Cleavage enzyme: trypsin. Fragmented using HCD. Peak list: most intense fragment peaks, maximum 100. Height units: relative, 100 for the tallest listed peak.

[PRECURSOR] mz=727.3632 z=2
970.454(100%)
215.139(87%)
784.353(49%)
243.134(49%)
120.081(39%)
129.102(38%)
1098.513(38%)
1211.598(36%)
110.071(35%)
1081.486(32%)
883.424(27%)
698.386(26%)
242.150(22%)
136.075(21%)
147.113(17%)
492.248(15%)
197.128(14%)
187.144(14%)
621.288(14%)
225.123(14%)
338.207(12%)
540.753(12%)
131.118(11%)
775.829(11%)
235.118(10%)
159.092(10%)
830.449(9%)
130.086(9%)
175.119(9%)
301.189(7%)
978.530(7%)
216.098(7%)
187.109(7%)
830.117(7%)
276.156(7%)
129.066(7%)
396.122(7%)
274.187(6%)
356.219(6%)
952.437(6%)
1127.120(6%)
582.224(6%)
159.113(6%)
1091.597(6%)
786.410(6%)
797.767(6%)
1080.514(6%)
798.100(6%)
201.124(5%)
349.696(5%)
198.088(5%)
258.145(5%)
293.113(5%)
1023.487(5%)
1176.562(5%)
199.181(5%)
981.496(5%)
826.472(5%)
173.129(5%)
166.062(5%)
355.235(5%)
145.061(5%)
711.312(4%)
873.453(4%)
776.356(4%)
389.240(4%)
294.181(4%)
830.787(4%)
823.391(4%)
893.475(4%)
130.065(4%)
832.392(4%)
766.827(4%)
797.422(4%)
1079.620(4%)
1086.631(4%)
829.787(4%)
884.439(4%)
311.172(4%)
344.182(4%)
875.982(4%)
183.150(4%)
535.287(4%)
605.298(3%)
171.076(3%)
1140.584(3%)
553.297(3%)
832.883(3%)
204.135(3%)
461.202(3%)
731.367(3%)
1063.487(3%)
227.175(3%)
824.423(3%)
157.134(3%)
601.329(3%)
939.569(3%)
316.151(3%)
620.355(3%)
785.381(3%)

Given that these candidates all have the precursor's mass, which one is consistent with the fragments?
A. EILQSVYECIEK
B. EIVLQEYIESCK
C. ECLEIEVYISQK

(A)

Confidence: 99%
Ions assigned: 129.102 is y1-18 | 130.086 is y1-17 | 136.075 is Y immonium | 147.113 is y1 | 159.113 is int(SV-28) | 187.109 is int(SV) | 198.088 is int(QS-18) | 199.181 is int(IL-28) | 215.139 is a2 | 216.098 is int(QS) | 225.123 is b2-18 | 227.175 is int(IL) | 242.150 is int(LQ) | 243.134 is b2 | 258.145 is y2-18 | 276.156 is y2 | 293.113 is int(YE) | 338.207 is b3-18 | 355.235 is int(ILQ) | 356.219 is b3 | 389.240 is y3 | 396.122 is int(YEC) | 492.248 is y4 | 540.753 is y9-18^2 | 553.297 is b5-18 | 621.288 is y5 | 784.353 is y6 | 883.424 is y7 | 952.437 is y8-18 | 970.454 is y8 | 1081.486 is y9-17 | 1098.513 is y9 | 1211.598 is y10